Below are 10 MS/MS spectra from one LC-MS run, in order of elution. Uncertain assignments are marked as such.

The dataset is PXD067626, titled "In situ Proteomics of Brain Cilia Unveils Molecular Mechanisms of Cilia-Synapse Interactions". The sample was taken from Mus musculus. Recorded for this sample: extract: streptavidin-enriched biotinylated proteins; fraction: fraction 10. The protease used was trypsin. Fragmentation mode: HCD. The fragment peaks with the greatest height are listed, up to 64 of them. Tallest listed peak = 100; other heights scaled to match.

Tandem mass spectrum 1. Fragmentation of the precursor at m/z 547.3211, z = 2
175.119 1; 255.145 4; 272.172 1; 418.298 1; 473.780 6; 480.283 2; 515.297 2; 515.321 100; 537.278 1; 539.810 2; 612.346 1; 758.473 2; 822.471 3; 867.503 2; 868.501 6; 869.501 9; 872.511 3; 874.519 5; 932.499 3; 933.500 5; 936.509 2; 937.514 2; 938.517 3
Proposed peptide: [+304.2071]-LM[+15.9949]SVAPR - fair
Explained peaks:
ion	m/z
parent-CH4SO^2	515.321
y2-NH3	255.145
b5	822.471
b5-CH4SO	758.473
b1	418.298
y1	175.119
y2	272.172
y6-CH4SO	612.346

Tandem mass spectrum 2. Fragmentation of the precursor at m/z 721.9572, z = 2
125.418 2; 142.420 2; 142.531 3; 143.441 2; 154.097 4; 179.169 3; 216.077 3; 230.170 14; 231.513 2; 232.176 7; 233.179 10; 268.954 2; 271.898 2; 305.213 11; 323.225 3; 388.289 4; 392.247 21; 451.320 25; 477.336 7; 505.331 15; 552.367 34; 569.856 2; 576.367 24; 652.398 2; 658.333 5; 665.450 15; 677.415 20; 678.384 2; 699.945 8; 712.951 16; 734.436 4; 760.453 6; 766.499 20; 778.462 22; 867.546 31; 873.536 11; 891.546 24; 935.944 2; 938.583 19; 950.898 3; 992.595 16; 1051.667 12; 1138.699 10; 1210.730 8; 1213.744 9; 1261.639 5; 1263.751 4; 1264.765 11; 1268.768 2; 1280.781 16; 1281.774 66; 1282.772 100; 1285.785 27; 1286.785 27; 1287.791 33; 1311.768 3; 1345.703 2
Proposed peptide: [+304.2071]-SLATTLTK[+304.2071] - firm
Modifications: a TMTpro tag on the N-terminus and a TMTpro tag on K8
Monoisotopic mass: 1441.9001 Da
Cleavage: one end was not made by the enzyme
Explained peaks:
ion	m/z
y2	552.367
y5	867.546
y1	451.320
b3	576.367
b6	891.546
b5	778.462
b1	392.247
y4	766.499
b4	677.415
y6	938.583
parent-H2O^2	712.951
b7	992.595
y3	665.450
b2	505.331
y7	1051.667
whole tag	305.213
b6-H2O	873.536
a2	477.336
b5-H2O	760.453

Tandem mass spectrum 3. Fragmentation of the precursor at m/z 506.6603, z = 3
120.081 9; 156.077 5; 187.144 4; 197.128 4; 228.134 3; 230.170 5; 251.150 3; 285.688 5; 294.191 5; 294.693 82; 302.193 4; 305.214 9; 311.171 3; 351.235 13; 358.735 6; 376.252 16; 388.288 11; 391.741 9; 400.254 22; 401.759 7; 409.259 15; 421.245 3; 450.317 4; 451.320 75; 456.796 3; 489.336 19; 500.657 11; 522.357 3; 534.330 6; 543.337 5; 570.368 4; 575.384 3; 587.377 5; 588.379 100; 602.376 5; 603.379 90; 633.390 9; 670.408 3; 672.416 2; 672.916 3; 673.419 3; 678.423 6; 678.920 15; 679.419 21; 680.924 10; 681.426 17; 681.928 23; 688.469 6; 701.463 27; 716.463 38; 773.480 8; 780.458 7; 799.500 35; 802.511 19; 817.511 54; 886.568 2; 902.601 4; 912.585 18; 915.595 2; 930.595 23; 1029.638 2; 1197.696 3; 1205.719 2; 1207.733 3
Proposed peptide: [+304.2071]-ALNITIHK[+304.2071] - firm
Modifications: a TMTpro tag on the N-terminus and a TMTpro tag on K8
Monoisotopic mass: 1516.9586 Da
Explained peaks:
ion	m/z
y2	588.379
b3	603.379
y2^2	294.693
y1	451.320
b5	817.511
b4	716.463
b5-H2O	799.500
y3	701.463
b6	930.595
b2	489.336
y4	802.511
b6-H2O	912.585
b1	376.252
y3^2	351.235
parent-H2O^3	500.657
whole tag	305.214
y4^2	401.759
a4	688.469
b7^2	534.330
y2-H2O	570.368
a6	902.601
LN internal	228.134
IH internal	251.150
a3	575.384
y5	915.595
y6	1029.638

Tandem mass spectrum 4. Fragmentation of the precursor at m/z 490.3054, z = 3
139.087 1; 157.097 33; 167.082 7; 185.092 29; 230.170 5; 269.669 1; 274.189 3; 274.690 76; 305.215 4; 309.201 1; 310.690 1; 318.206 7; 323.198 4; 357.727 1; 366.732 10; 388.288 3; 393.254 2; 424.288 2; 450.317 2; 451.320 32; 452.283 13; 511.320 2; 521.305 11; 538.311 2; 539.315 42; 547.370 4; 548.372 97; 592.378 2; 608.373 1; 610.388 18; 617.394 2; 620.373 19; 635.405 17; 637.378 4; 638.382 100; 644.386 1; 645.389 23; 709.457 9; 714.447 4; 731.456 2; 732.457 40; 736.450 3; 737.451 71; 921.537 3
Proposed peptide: [+304.2071]-FSVVPSPK[+304.2071] - firm
Modifications: a TMTpro tag on the N-terminus and a TMTpro tag on K8
Monoisotopic mass: 1467.8946 Da
Cleavage: one end was not made by the enzyme
Explained peaks:
ion	m/z
b3	638.382
y2	548.372
y2^2	274.690
b4	737.451
b2	539.315
y4	732.457
PS-CO internal	157.097
y1	451.320
PS internal	185.092
b3-H2O	620.373
a3	610.388
y3	635.405
b1	452.283
b2-H2O	521.305
y4^2	366.732
a4	709.457
y3^2	318.206
PS-H2O internal	167.082
whole tag	305.215
y4-H2O	714.447
b6	921.537
a1	424.288
y3-H2O	617.394
a2	511.320
y4-H2O^2	357.727
y3-H2O^2	309.201

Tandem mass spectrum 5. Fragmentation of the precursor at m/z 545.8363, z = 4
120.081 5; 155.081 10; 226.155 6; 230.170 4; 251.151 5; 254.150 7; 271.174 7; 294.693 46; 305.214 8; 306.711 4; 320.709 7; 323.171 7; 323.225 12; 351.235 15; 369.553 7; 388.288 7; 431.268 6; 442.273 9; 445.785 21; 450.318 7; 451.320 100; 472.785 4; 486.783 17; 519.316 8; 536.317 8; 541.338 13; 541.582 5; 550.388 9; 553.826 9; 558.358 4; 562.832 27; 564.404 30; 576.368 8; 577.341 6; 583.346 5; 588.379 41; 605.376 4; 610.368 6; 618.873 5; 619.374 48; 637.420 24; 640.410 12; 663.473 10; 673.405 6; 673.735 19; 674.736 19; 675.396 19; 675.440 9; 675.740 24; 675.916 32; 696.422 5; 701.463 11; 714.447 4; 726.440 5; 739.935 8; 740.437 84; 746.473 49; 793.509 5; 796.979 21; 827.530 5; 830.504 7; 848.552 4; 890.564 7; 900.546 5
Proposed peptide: [+304.2071]-ELEK[+304.2071]QIEHLK[+304.2071] as its M+1 isotope - firm
Modifications: a TMTpro tag on the N-terminus, a TMTpro tag on K4 and a TMTpro tag on K10
Monoisotopic mass: 2178.3194 Da
Explained peaks:
ion	m/z
y1	451.320
b7^2+i	740.437
b5^2+i	619.374
y2	564.404
y3^2	351.235
y3	701.463
LEK[+304.2071] internal	675.440
b7^2	739.935
whole tag	305.214
y4	830.504
b5-NH3^2	610.368
b5^2	618.873

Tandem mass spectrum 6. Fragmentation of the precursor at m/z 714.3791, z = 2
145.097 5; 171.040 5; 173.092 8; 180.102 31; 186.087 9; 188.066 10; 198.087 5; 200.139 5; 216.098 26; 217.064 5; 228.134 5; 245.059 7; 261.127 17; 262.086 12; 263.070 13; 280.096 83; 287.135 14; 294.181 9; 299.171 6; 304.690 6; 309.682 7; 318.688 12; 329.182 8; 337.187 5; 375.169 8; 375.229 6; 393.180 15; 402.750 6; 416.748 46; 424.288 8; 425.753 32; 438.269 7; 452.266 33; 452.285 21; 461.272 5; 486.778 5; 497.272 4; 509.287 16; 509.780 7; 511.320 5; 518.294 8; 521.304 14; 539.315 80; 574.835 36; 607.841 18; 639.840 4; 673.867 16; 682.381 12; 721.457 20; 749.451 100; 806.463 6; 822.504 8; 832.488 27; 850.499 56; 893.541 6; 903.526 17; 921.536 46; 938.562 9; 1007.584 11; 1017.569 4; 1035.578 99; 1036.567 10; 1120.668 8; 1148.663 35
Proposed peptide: [+304.2071]-FSPLTANLM[+15.9949]N - firm
Modifications: a TMTpro tag on the N-terminus and oxidation on M9
Monoisotopic mass: 1426.7451 Da
Cleavage: one end was not made by the enzyme
Explained peaks:
ion	m/z
b4	749.451
b7	1035.578
y2	280.096
b2	539.315
b5	850.499
b6	921.536
b8	1148.663
b5-H2O	832.488
y2-CH4SO	216.098
b1	452.285
a4	721.457
LM[+15.9949] internal	261.127
b6-H2O	903.526
y3	393.180
TAN internal	287.135
b2-H2O	521.304
y2-NH3	263.070
parent-CH4SO^2	682.381
y2-H2O	262.086
a7	1007.584
AN internal	186.087
TA internal	173.092
a1	424.288
a8	1120.668
y3-CH4SO	329.182
y3-H2O	375.169
a5	822.504
ANL internal	299.171
a6	893.541
TA-CO internal	145.097
NL-CO internal	200.139
NL internal	228.134
a2	511.320
b7-H2O	1017.569
PLTAN internal	497.272

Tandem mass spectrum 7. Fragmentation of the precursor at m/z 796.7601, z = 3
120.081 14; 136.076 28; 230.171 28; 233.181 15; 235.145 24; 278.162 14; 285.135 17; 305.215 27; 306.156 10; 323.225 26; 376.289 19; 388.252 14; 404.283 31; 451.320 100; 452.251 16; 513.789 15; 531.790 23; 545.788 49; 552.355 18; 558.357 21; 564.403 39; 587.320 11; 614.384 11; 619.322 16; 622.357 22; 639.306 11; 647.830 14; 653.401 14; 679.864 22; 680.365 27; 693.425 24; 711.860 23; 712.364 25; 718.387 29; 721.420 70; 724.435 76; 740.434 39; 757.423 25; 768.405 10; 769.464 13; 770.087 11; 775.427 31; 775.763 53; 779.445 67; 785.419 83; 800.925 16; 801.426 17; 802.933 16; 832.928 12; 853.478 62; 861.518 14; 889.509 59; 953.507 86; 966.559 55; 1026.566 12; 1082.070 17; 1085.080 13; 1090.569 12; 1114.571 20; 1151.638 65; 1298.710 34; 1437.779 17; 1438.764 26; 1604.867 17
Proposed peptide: [+304.2071]-M[+15.9949]LGYPAHFGQLEC[+57.0215]LK[+304.2071] - firm
Modifications: a TMTpro tag on the N-terminus, oxidation on M1, carbamidomethylation on C13 and a TMTpro tag on K15
Monoisotopic mass: 2387.2627 Da
Cleavage: one end was not made by the enzyme
Explained peaks:
ion	m/z
y1	451.320
b6	953.507
b4	785.419
y3	724.435
b4-CH4SO	721.420
y7	1151.638
y4	853.478
b6-CH4SO	889.509
y5	966.559
parent-CH4SO^3+i	775.763
b7^2	545.788
y2	564.403
y8	1298.710
parent-CH4SO^3	775.427
y9^2	718.387
Y immonium	136.076
whole tag	305.215
b10^2+i	712.364
a4	757.423
b10^2	711.860
b3	622.357
b3-CH4SO	558.357
HF internal	285.135
b8^2	619.322
b1	452.251
F immonium	120.081
b9^2	647.830
b12^2	832.928
b7	1090.569
b7-CH4SO	1026.566
PAH internal	306.156
b11^2	768.405

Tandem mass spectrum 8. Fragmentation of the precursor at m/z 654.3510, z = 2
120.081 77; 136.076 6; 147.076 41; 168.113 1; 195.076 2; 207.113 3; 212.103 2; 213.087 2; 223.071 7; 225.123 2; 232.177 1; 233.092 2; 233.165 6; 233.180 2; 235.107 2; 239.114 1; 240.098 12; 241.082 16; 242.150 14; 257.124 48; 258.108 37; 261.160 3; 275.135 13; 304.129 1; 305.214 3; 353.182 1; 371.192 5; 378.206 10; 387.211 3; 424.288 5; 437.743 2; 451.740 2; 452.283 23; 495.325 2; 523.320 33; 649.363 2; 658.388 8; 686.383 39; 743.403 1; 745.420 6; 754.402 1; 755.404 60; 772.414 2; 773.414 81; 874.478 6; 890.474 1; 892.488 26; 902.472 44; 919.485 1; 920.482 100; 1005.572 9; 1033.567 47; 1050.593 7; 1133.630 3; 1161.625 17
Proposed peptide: [+304.2071]-FAYSFLQQ - firm
Modifications: a TMTpro tag on the N-terminus
Monoisotopic mass: 1306.6882 Da
Cleavage: one end was not made by the enzyme
Explained peaks:
ion	m/z
b5	920.482
b4	773.414
F immonium	120.081
b4-H2O	755.404
y2-H2O	257.124
b6	1033.567
b5-H2O	902.472
y1	147.076
b3	686.383
y2-NH3	258.108
b2	523.320
a5	892.488
b1	452.283
b7	1161.625
LQ internal	242.150
y2	275.135
a6	1005.572
a3	658.388
a4	745.420
Y immonium	136.076
FL-CO internal	233.165
a1	424.288
y3-NH3	371.192
AY-CO internal	207.113
whole tag	305.214
FL internal	261.160
a7	1133.630
AY internal	235.107
a2	495.325

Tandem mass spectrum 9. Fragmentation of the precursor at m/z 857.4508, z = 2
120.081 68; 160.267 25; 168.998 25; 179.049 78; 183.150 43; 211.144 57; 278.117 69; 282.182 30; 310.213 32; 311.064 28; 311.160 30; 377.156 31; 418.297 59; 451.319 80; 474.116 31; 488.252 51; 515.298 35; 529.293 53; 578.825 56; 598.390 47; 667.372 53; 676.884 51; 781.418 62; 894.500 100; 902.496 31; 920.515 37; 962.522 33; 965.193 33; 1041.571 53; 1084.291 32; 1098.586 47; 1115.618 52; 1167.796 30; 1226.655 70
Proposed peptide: [+304.2071]-NFTNLFGQPLVC[+57.0215] - firm
Modifications: a TMTpro tag on the N-terminus and carbamidomethylation on C12
Monoisotopic mass: 1712.8881 Da
Cleavage: one end was not made by the enzyme
Explained peaks:
ion	m/z
b5	894.500
y1	179.049
b8	1226.655
y2	278.117
F immonium	120.081
b4	781.418
PL internal	211.144
b6	1041.571
b3	667.372
y4	488.252
b7	1098.586
PL-CO internal	183.150
PLV internal	310.213

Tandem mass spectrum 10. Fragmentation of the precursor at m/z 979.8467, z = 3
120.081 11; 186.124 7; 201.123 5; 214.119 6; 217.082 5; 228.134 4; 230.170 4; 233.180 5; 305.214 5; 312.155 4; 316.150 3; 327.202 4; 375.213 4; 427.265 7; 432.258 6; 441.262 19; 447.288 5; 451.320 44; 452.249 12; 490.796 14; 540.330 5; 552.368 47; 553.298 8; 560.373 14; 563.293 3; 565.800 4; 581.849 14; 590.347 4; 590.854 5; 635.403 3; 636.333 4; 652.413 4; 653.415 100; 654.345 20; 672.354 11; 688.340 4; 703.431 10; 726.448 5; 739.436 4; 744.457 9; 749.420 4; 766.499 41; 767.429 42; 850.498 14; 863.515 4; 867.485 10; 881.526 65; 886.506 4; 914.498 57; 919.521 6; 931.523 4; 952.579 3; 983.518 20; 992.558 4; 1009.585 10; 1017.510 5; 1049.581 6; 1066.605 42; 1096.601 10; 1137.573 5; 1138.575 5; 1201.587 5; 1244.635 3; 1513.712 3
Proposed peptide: [+304.2071]-AALPSHVVTMLDNFPTNLHPMSQL - good
Modifications: a TMTpro tag on the N-terminus
Monoisotopic mass: 2936.5213 Da
Cleavage: one end was not made by the enzyme
Explained peaks:
ion	m/z
b6^2	441.262
b3	560.373
b9-H2O^2	581.849
b7^2	490.796
F immonium	120.081
b5	744.457
b6-H2O^2	432.258
y10+i	1138.575
b5-H2O	726.448
whole tag	305.214
b9^2	590.854
b8^2	540.330
y10	1137.573
b2	447.288
y13	1513.712
PTNLH internal	563.293